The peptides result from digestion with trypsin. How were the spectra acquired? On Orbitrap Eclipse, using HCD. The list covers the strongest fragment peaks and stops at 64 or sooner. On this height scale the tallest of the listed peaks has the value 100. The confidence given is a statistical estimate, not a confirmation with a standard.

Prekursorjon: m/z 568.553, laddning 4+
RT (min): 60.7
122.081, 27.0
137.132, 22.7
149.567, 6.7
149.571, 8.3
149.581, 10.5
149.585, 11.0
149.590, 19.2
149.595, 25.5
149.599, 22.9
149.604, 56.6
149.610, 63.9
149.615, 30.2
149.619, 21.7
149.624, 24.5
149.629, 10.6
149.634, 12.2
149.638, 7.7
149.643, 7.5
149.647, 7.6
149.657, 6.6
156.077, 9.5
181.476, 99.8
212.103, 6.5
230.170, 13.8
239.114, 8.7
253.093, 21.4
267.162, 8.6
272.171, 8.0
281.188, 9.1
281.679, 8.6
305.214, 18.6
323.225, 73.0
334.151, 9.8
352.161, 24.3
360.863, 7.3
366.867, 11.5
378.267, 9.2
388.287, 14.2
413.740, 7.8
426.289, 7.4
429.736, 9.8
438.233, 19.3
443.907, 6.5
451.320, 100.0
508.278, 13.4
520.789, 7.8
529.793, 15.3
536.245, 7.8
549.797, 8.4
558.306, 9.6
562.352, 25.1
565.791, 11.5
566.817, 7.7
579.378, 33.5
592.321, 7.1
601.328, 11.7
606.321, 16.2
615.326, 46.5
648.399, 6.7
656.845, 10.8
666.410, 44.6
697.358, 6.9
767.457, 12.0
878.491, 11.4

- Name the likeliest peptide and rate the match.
  1. (tmtpro)-VDHTTVTGNM(ox)QTSQK(tmtpro): 99%

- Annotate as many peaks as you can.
  - 451.32: y1
- 579.38: y2
- 666.41: y3
- 767.46: y4
- 429.74: b5^2+
- 529.79: b7^2+
- 558.31: b8^2+
- 615.33: b9^2+
- 562.35: y2-NH3
- 281.68: y2-NH3^2+
- 648.40: y3-H2O
- 878.49: y5-NH3
- 520.79: b7-H2O^2+
- 606.32: b9-H2O^2+
- 305.21: whole tag

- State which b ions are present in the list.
  b5, b7, b8 and b9.

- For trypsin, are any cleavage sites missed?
  Missed sites: 0.